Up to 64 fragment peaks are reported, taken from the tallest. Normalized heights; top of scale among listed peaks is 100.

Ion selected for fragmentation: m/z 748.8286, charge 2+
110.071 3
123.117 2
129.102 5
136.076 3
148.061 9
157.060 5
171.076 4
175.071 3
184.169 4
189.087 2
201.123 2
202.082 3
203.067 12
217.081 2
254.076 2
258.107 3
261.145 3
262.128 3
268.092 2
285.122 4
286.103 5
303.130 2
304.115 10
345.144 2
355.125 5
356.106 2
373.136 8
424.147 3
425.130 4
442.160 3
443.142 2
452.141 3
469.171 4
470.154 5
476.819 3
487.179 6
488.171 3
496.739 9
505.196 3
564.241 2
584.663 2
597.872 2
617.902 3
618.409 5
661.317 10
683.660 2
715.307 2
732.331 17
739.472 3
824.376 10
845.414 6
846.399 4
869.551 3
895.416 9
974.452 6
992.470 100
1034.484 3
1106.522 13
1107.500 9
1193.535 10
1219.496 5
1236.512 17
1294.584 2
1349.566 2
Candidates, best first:
#1 SDTSNPAYREDIE, probability 99%
Formula: C61H93N17O27
Intensity explained: 69%
Backbone bonds with an ion: 9 of 12
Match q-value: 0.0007
From protein: Sperm equatorial segment protein 1 (SPESP1, Q6UW49)
Position in protein: 243-255
Species: Homo sapiens
Precursor neutral mass: 1495.643 Da
Specificity: one end was not made by the enzyme
Order not shown by the fragments: S1-D2, R9-D11
Fragment annotation: 148.061 -> y1, 261.145 -> y2, 661.317 -> y5, 824.376 -> y6, 895.416 -> y7, 992.470 -> y8, 496.739 -> y8^2+, 1106.522 -> y9, 1193.535 -> y10, 1294.584 -> y11, 203.067 -> b2, 304.115 -> b3, 1236.512 -> b11, 286.103 -> b3-H2O, 373.136 -> b4-H2O, 487.179 -> b5-H2O, 1219.496 -> b11-NH3, 175.071 -> a2, 171.076 -> internal TS-H2O, 189.087 -> internal TS, 202.082 -> internal SN, 217.081 -> internal DT, 285.122 -> internal TSN-H2O, 303.130 -> internal TSN, 564.241 -> internal YRED, 732.331 -> internal PAYRED, 136.076 -> imm. Y

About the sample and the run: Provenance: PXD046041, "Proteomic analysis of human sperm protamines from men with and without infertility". The sample originates from Homo sapiens. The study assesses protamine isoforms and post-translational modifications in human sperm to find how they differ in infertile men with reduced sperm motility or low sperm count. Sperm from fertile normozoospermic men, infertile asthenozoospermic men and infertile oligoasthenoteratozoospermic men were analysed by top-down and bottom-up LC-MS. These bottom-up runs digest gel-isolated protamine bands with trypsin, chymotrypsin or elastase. Experimental condition: material: sperm; extract: acid-extracted protamines, gel bands of protamine 1 and 2. Digest: chymotrypsin. Data were collected on Orbitrap Fusion Lumos.